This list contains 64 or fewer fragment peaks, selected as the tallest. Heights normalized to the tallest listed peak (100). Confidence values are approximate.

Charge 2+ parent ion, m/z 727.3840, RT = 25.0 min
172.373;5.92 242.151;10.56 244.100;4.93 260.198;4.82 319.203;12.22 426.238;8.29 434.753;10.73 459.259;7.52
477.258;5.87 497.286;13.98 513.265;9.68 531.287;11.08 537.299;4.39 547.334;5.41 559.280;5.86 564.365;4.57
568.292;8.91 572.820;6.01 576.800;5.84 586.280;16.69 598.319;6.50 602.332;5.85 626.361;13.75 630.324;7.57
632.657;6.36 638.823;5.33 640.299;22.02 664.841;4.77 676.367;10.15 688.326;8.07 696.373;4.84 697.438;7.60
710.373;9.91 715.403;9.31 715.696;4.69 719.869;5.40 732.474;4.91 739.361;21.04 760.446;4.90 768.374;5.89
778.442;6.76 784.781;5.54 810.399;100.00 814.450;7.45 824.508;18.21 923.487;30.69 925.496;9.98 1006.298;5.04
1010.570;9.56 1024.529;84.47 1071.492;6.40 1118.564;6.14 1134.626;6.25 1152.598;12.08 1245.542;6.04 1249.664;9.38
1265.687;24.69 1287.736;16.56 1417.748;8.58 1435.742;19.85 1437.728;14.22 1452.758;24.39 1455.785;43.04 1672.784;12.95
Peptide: STLQTLAVQYSDK
Reliability: secure, 99%
PTMs: none
Elemental formula: C63H104N16O23
Precursor error: +5.1 ppm
Intensity explained: 46%
Cleavages seen: 7 of 12
Precursor neutral mass: 1452.753 Da
Peaks accounted for: 242.151 int(LQ) | 513.265 b5-H2O | 531.287 b5 | 568.292 y10-NH3²⁺ | 576.800 y10²⁺ | 626.361 b6-H2O | 640.299 y5 | 715.403 b7 | 739.361 y6 | 810.399 y7 | 923.487 y8 | 925.496 b9-NH3 | 1024.529 y9 | 1152.598 y10 | 1265.687 y11

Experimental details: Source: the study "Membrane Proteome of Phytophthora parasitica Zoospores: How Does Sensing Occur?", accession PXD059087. The sample was taken from Phytophthora nicotianae. Recorded for this sample: material: zoospore flagella membrane fraction; time: zoospore stage; medium: V8 liquid medium, then 2% water agar for 7 days, zoospores released in water; extract: membrane-enriched (Mem-PER), SDS-PAGE gel band in-gel tryptic digest. The proteins were cleaved with trypsin. Note that the instrument was timsTOF Pro.